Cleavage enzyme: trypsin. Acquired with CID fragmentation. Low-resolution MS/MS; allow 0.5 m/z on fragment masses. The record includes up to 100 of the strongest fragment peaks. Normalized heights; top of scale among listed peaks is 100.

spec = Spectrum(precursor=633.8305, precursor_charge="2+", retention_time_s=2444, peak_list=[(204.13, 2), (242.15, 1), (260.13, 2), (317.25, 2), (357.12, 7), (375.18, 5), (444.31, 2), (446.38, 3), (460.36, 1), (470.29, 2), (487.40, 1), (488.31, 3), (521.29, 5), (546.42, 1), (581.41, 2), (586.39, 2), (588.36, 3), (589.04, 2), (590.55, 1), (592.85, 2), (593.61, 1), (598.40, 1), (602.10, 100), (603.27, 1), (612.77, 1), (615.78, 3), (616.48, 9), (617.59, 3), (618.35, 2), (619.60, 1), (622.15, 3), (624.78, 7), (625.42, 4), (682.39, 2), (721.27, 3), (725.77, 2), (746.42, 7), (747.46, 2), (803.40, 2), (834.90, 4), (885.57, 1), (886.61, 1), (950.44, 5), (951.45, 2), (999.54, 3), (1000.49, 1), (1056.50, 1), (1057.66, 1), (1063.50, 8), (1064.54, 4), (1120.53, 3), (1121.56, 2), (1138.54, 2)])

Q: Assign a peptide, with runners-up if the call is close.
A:
#1 M[+15.9949]REIAEGFLGK | near certain

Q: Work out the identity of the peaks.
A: y2+ at 204.13; y3+ at 317.25; y5+ at 521.29; y7+ at 721.27; b6+ at 746.42; b7+ at 803.40; b8+ at 950.44; b9+ at 1063.50; b10+ at 1120.53; y4-H2O+ at 446.38; prec-H2O++ at 624.78; b6+ isotope at 747.46; b8+ isotope at 951.45; b9+ isotope at 1064.54; b10+ isotope at 1121.56

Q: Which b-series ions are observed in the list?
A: b6, b7, b8, b9 and b10.

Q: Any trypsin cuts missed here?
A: 1 left uncut: after R2.

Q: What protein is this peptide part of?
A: Endoplasmic reticulum chaperone BIP (GRP78, Q75W49), residues 158 to 168 (shared; other genes: 1).